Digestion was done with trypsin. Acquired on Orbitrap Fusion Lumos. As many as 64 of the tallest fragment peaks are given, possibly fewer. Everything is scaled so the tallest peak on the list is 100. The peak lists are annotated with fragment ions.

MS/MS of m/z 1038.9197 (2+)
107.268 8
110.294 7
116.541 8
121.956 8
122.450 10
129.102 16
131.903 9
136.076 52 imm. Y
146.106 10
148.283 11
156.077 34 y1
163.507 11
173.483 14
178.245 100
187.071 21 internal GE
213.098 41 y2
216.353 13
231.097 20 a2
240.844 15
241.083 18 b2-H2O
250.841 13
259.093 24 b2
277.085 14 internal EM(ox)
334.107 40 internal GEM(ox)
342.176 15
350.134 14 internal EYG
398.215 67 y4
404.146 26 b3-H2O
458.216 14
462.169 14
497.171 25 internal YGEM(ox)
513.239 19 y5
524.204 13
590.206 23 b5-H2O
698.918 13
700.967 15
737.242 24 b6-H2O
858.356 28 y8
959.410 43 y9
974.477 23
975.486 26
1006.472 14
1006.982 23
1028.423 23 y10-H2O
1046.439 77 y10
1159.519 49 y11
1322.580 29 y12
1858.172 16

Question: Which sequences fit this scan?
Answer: EEYGEM(ox)YLSTSEEDGKGH
Match confidence: secure, 99%

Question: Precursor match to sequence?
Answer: The m/z calculates to 1038.9206, so the error is -0.8 ppm.

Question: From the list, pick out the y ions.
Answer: y1, y2, y4, y5, y8, y9, y10, y11 and y12.

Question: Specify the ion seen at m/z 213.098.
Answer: m/z 213.098 is y2: the last 2 residues (GH), charge 1+.

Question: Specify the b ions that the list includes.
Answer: b2.